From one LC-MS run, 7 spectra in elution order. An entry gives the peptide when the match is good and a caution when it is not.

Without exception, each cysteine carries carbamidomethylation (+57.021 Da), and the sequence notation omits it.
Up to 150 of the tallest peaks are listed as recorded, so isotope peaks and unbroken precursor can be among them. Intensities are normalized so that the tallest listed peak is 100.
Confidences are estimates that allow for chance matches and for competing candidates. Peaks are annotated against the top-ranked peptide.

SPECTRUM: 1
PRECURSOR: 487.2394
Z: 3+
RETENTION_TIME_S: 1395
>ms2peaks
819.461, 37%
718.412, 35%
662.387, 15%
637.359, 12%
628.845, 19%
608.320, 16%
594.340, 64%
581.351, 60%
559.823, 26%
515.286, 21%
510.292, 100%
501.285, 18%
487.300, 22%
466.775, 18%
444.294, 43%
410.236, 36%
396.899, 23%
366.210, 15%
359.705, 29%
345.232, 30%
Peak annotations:
ion	m/z
y6^2+	359.705
y7^2+	410.236
y4	444.294
y8^2+	466.775
y9-H2O^2+	501.285
y9^2+	510.292
y10^2+	559.823
y5	581.351
y11-H3PO4^2+	594.340
y6	718.412
y7	819.461
Likeliest peptide: SSS(ph)VSLTHHVGLR (80%); S(ph)SSVSLTHHVGLR (10%); SS(ph)SVSLTHHVGLR (5%)
Taxon: Homo sapiens

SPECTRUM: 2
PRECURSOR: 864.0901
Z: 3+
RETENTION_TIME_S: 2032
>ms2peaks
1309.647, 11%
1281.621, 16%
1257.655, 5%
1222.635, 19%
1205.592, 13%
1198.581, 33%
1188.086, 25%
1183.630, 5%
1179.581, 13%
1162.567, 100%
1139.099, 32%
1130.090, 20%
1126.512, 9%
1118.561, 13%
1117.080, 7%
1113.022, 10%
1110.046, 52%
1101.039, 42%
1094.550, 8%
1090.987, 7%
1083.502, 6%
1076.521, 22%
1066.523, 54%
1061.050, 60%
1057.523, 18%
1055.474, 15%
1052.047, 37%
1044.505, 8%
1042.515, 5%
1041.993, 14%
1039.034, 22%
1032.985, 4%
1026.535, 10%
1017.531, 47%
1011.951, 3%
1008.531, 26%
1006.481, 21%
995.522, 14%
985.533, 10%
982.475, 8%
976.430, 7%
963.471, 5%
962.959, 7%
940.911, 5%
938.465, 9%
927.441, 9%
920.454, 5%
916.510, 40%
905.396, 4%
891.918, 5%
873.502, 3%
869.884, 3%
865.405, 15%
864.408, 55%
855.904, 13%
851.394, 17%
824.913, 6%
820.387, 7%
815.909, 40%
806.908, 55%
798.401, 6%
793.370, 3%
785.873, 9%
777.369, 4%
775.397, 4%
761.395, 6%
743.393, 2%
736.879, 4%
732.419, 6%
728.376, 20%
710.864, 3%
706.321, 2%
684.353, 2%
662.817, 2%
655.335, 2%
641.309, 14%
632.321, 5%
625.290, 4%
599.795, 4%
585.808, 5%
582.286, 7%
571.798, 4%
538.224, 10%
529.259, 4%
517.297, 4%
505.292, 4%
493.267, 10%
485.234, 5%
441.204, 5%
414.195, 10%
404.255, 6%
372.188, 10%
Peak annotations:
ion	m/z
b4	372.188
y4	404.255
b5-H2O	441.204
y10-H3PO4^2+	493.267
y5	505.292
y12^2+	641.309
b14^2+	655.335
y7	732.419
y9	916.510
y19^2+	982.475
y10-H3PO4	985.533
y21-H3PO4^2+	1017.531
y21-H2O^2+	1057.523
y22-H3PO4^2+	1061.050
y21^2+	1066.523
y10	1083.502
y22-H2O^2+	1101.039
y22^2+	1110.046
y24-H3PO4^2+	1139.099
y24-NH3^2+	1179.581
y12-H3PO4	1183.630
y24^2+	1188.086
y12	1281.621
b14	1309.647
Likeliest peptide: NTGVSPASRPSPGTPTS(ph)PSNLTSGLK (90%)
Mods: phosphorylation on S17 | Mass error: +1.9 ppm | Taxon: Homo sapiens

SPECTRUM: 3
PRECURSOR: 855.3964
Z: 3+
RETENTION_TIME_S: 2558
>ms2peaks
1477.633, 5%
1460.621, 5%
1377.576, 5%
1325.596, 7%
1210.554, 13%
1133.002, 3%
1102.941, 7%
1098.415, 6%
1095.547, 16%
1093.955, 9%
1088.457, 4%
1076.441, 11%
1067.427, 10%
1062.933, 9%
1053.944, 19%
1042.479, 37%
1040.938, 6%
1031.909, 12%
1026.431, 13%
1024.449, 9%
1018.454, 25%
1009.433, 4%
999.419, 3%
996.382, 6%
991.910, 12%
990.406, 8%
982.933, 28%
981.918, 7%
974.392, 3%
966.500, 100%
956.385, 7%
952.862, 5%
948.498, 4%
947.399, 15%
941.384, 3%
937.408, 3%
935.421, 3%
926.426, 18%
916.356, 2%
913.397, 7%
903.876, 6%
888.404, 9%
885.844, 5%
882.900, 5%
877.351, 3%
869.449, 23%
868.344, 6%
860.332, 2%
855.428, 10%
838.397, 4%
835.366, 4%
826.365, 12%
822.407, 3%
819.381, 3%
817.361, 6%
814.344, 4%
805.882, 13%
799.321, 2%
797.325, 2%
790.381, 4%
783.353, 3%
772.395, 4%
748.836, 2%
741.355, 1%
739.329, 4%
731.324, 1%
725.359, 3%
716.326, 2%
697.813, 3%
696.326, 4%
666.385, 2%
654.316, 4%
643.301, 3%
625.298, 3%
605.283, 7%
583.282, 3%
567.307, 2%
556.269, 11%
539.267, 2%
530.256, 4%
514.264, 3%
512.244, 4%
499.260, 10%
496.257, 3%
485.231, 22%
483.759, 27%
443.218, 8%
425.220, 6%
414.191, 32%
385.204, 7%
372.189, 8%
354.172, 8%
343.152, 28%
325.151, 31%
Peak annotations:
ion	m/z
y10^2+	483.759
y5	499.260
y11-H2O^2+	539.267
b7-H2O	666.385
y14-H3PO4^2+	697.813
y8	772.395
y15^2+	797.325
y17-H3PO4^2+	835.366
y9	869.449
y19-H3PO4^2+	935.421
y10-H2O	948.498
y10	966.500
y20^2+	1040.938
y11	1095.547
y22^2+	1133.002
y12	1210.554
y13	1325.596
Likeliest peptide: VAELALSLSSTS(ph)DDEPPSSVSHGAK (85%); VAELALSLSST(ph)SDDEPPSSVSHGAK (5%)
Mods: phosphorylation on S12 | Mass error: -0.7 ppm | Taxon: Homo sapiens

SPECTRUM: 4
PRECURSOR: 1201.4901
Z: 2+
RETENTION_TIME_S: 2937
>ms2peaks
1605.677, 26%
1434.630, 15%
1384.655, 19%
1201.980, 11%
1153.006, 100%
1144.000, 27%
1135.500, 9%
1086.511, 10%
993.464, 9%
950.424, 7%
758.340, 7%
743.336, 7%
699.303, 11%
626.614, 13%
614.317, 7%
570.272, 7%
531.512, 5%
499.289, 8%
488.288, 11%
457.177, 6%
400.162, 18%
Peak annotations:
ion	m/z
b3	400.162
b4	457.177
y5-H3PO4	499.289
b5	570.272
y6-H3PO4	614.317
b6	699.303
y15-H3PO4	1605.677
Likeliest peptide: DHFGLEGDEESTMLEDSVS(ph)PK (60%); DHFGLEGDEESTMLEDS(ph)VSPK (25%)
Taxon: Homo sapiens

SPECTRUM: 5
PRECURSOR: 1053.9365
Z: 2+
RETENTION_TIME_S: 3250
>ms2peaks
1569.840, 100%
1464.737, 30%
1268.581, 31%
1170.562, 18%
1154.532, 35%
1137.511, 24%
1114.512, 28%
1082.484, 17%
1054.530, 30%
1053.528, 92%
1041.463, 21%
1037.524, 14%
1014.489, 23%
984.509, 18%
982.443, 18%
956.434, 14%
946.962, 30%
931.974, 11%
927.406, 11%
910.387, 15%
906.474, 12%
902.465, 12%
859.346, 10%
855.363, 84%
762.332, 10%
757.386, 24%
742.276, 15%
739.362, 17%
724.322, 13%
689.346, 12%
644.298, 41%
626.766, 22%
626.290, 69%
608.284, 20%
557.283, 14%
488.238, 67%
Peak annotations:
ion	m/z
y4	488.238
y6-H3PO4	644.298
y6	742.276
y7-H3PO4	757.386
y7	855.363
b9-H3PO4	927.406
y9-H3PO4	984.509
b10-H3PO4	1041.463
y9	1082.484
b11-H3PO4	1154.532
y11-H3PO4	1170.562
Likeliest peptide: LLS(ph)SNEDDANILSS(ph)PTDR (40%); LLSS(ph)NEDDANILSS(ph)PTDR (40%)
Taxon: Homo sapiens

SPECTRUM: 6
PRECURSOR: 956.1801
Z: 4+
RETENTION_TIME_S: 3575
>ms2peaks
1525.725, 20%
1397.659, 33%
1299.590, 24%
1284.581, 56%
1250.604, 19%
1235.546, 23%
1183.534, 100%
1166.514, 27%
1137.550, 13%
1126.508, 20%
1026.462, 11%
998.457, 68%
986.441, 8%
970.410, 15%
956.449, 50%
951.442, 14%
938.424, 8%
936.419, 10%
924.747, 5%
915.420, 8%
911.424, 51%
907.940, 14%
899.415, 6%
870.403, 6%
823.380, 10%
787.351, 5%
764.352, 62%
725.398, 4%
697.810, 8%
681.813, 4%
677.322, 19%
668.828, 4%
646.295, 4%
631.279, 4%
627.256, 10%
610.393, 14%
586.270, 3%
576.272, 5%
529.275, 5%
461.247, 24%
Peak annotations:
ion	m/z
y5	461.247
y6	576.272
y7	677.322
y8	764.352
y9	911.424
y10	998.457
y11	1126.508
y12-NH3	1166.514
y12	1183.534
y13	1284.581
y14	1397.659
y15	1525.725
Likeliest peptide: STST(ph)PNVHM(ox)VSTTAPM(ox)DSNLIQLTGQSFSTDAAGSR (25%); S(ph)TSTPNVHM(ox)VSTTAPM(ox)DSNLIQLTGQSFSTDAAGSR (20%); STS(ph)TPNVHM(ox)VSTTAPM(ox)DSNLIQLTGQSFSTDAAGSR (10%); STSTPNVHM(ox)VS(ph)TTAPM(ox)DSNLIQLTGQSFSTDAAGSR (10%)

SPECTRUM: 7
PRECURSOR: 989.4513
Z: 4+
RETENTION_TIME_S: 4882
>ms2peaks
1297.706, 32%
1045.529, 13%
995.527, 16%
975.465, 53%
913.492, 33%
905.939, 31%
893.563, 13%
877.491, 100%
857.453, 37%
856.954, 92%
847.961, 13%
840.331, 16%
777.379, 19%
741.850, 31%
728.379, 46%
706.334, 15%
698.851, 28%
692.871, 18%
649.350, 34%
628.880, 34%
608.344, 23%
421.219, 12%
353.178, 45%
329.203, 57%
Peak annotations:
ion	m/z
b3	353.178
int PSVH	421.219
y6-H3PO4	608.344
y13-H3PO4^2+	649.350
y14-H3PO4^2+	692.871
y6	706.334
y15-H3PO4^2+	728.379
y14^2+	741.850
y15^2+	777.379
y18-H3PO4^2+	856.954
y18-H3PO4^2+ isotope	857.453
y9-H3PO4	877.491
y18^2+	905.939
y19-H3PO4^2+	913.492
y9	975.465
y13-H3PO4	1297.706
Likeliest peptide: (pyro)-QIQPS(ph)PPWSYDQSYQYLGSIASPSVHPATPIS(ph)PGR (25%); (pyro)-QIQPSPPWSYDQSY(ph)QYLGSIASPSVHPATPIS(ph)PGR (10%); (pyro)-QIQPSPPWS(ph)YDQSYQYLGSIASPSVHPATPIS(ph)PGR (10%); (pyro)-QIQPSPPWSYDQS(ph)YQYLGSIASPSVHPATPIS(ph)PGR (10%)

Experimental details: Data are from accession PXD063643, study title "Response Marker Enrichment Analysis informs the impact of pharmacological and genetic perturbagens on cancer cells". Sample organism: Homo sapiens. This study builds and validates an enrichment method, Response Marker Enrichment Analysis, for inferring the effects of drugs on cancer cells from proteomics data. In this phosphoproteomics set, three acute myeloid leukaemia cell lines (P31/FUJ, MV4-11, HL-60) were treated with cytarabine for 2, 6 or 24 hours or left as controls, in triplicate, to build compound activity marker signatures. Sample conditions: strain: P31/FUJ; material: acute myeloid leukaemia cell line cells; health: acute myeloid leukaemia; extract: phosphopeptide enrichment (TiO2). Peptides were generated by digestion with trypsin. Measured on Q Exactive.